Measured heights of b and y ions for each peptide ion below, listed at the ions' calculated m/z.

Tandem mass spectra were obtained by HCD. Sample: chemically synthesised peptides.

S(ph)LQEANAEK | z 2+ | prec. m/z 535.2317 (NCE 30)
147.113 [12] [y1]; 276.155 [7] [y2]; 281.090 [4] [b2]
347.193 [7] [y3]; 395.190 [16] [y7++]; 409.148 [4] [b3]
451.733 [2] [y8++]; 461.235 [13] [y4]; 532.273 [33] [y5]
661.315 [100] [y6]; 789.374 [56] [y7]; 902.458 [9] [y8]

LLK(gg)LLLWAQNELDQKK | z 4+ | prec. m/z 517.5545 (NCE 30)
147.113 [5] [y1]; 202.137 [1] [y3++]; 227.175 [13] [b2]
235.160 [1] [b3++]; 275.208 [4] [y2]; 291.702 [2] [b4++]
316.192 [2] [y5++]; 348.244 [3] [b5++]; 403.266 [8] [y3]
404.786 [1] [b6++]; 420.551 [6] [y10+++]; 437.735 [4] [y7++]
458.245 [3] [y11+++]; 469.313 [27] [b3]; 497.826 [1] [b7++]
501.764 [13] [y8++]; 518.293 [22] [y4]; 537.283 [71] [y9++]
582.397 [38] [b4]; 614.348 [8] [y14+++]; 630.323 [100] [y10++]
652.042 [3] [y15+++]; 686.865 [39] [y11++]; 695.481 [46] [b5]
743.407 [9] [y12++]; 760.420 [5] [y6]; 799.949 [3] [y13++]
808.565 [18] [b6]; 874.463 [22] [y7]; 1002.521 [9] [y8]
1073.559 [14] [y9]

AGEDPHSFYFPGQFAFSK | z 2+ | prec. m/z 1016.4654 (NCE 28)
147.113 [9] [y1]; 234.145 [31] [y2]; 373.135 [10] [b4]
381.213 [29] [y3]; 452.250 [23] [y4]; 470.188 [2] [b5]
599.319 [17] [y5]; 607.247 [25] [b6]; 624.770 [2] [b11++]
694.279 [20] [b7]; 717.310 [11] [b13++]; 781.875 [17] [y13++]
784.399 [6] [y7]; 790.844 [9] [b14++]; 826.362 [8] [b15++]
830.401 [100] [y14++]; 841.348 [22] [b8]; 881.452 [91] [y8]
887.915 [7] [y15++]; 943.413 [3] [b17++]; 980.947 [2] [y17++]
1004.411 [31] [b9]; 1028.520 [34] [y9]; 1151.479 [52] [b10]
1191.583 [30] [y10]; 1248.532 [3] [b11]; 1305.553 [2] [b12]
1338.652 [20] [y11]; 1425.684 [28] [y12]; 1433.612 [8] [b13]
1562.743 [2] [y13]; 1651.718 [5] [b15]; 1659.795 [3] [y14]

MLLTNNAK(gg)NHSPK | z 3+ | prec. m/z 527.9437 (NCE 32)
147.113 [19] [y1]; 244.166 [45] [y2]; 245.132 [26] [b2]
331.198 [21] [y3]; 448.241 [4] [y7++]; 468.257 [7] [y4]
505.262 [10] [y8++]; 562.284 [30] [y9++]; 582.299 [12] [y5]
612.808 [73] [y10++]; 669.350 [100] [y11++]; 725.892 [35] [y12++]
824.437 [12] [y6]; 895.474 [14] [y7]; 1009.517 [9] [y8]
1123.560 [8] [y9]; 1224.608 [6] [y10]

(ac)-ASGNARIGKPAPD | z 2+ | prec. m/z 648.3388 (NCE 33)
201.087 [2] [b2]; 231.098 [100] [y2]; 258.108 [1] [b3]
302.135 [4] [y3]; 372.151 [1] [b4]; 399.187 [10] [y4]
443.188 [2] [b5]; 462.767 [2] [y9++]; 497.775 [10] [b10++]
527.282 [1] [y5]; 533.294 [5] [b11++]; 548.299 [1] [y11++]
581.820 [2] [b12++]; 584.304 [1] [y6]; 591.815 [3] [y12++]
599.290 [5] [b6]; 697.388 [2] [y7]; 712.374 [3] [b7]
769.395 [4] [b8]; 853.489 [2] [y8]; 897.490 [37] [b9]
924.526 [2] [y9]; 994.543 [1] [b10]; 1038.569 [10] [y10]
1065.580 [28] [b11]; 1095.591 [1] [y11]; 1182.623 [1] [y12]

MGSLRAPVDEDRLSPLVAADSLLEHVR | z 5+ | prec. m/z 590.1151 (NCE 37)
175.119 [28] [y1]; 189.069 [10] [b2]; 206.127 [9] [y3++]
270.648 [2] [y4++]; 274.187 [19] [y2]; 276.101 [3] [b3]
327.190 [11] [y5++]; 383.732 [5] [y6++]; 411.246 [48] [y3]
427.248 [7] [y7++]; 484.762 [5] [y8++]; 520.280 [8] [y9++]
540.289 [80] [y4]; 545.286 [4] [b5]; 555.799 [8] [y10++]
605.333 [3] [y11++]; 616.324 [7] [b6]; 653.373 [100] [y5]
664.325 [5] [b12++]; 764.383 [32] [b14++]; 765.398 [14] [b22+++]
766.457 [24] [y6]; 812.445 [7] [b8]; 853.489 [77] [y7]
869.451 [42] [b16++]; 918.985 [10] [b17++]; 927.472 [10] [b9]
954.504 [7] [b18++]; 968.516 [38] [y8]; 1039.553 [26] [y9]
1047.536 [3] [b20++]; 1056.514 [3] [b10]; 1068.058 [7] [y19++]
1110.590 [20] [y10]; 1171.541 [2] [b11]; 1204.136 [2] [b23++]
1209.659 [3] [y11]

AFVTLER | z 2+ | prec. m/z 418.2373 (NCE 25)
175.119 [5] [y1]; 219.113 [48] [b2]; 304.162 [4] [y2]
309.184 [4] [y5++]; 318.181 [4] [b3]; 382.719 [2] [y6++]
417.246 [14] [y3]; 419.229 [1] [b4]; 518.293 [74] [y4]
617.362 [100] [y5]; 764.430 [4] [y6]

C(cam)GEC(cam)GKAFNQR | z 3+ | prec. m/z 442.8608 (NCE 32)
175.119 [21] [y1]; 218.059 [20] [b2]; 282.648 [3] [y4++]
303.178 [16] [y2]; 347.102 [17] [b3]; 382.214 [11] [y6++]
410.725 [17] [y7++]; 417.220 [45] [y3]; 490.740 [65] [y8++]
555.261 [19] [y9++]; 564.289 [61] [y4]; 583.772 [51] [y10++]
635.326 [100] [y5]; 763.421 [12] [y6]; 820.442 [26] [y7]

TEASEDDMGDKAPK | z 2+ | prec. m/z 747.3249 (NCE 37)
147.113 [14] [y1]; 231.098 [100] [b2]; 244.166 [55] [y2]
302.135 [24] [b3]; 315.203 [24] [y3]; 443.298 [25] [y4]
596.761 [8] [y11++]; 615.346 [7] [y6]; 632.280 [8] [y12++]
746.387 [17] [y7]; 861.413 [16] [y8]; 976.440 [14] [y9]
1105.483 [15] [y10]; 1192.515 [13] [y11]; 1263.552 [19] [y12]

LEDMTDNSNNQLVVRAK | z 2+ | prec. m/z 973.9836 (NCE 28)
218.150 [6] [y2]; 243.134 [9] [b2]; 358.161 [76] [b3]
374.251 [64] [y3]; 473.319 [75] [y4]; 489.201 [8] [b4]
572.388 [56] [y5]; 590.249 [7] [b5]; 621.849 [9] [y11++]
685.472 [34] [y6]; 705.276 [33] [b6]; 729.887 [36] [y13++]
795.407 [69] [y14++]; 813.531 [16] [y7]; 852.920 [100] [y15++]
900.931 [9] [b16++]; 906.351 [6] [b8]; 917.442 [23] [y16++]
927.573 [22] [y8]; 1041.616 [24] [y9]; 1128.648 [39] [y10]
1242.691 [76] [y11]; 1262.495 [7] [b11]; 1357.718 [36] [y12]
1458.766 [17] [y13]

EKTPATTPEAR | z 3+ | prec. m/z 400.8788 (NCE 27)
175.119 [4] [y1]; 236.629 [48] [y4++]; 246.156 [22] [y2]
258.145 [2] [b2]; 287.153 [4] [y5++]; 359.193 [4] [b3]
375.199 [13] [y3]; 456.245 [1] [b4]; 472.251 [100] [y4]
527.282 [4] [b5]; 573.299 [9] [y5]; 628.330 [5] [b6]
674.347 [5] [y6]; 729.378 [2] [b7]

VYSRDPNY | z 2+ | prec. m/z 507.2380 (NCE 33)
182.081 [14] [y1]; 263.139 [8] [b2]; 296.124 [2] [y2]
311.153 [3] [b5++]; 393.177 [6] [y3]; 506.272 [3] [b4]
508.204 [1] [y4]; 621.299 [16] [b5]; 664.305 [4] [y5]
718.352 [4] [b6]; 751.337 [100] [y6]; 832.395 [25] [b7]
914.400 [48] [y7]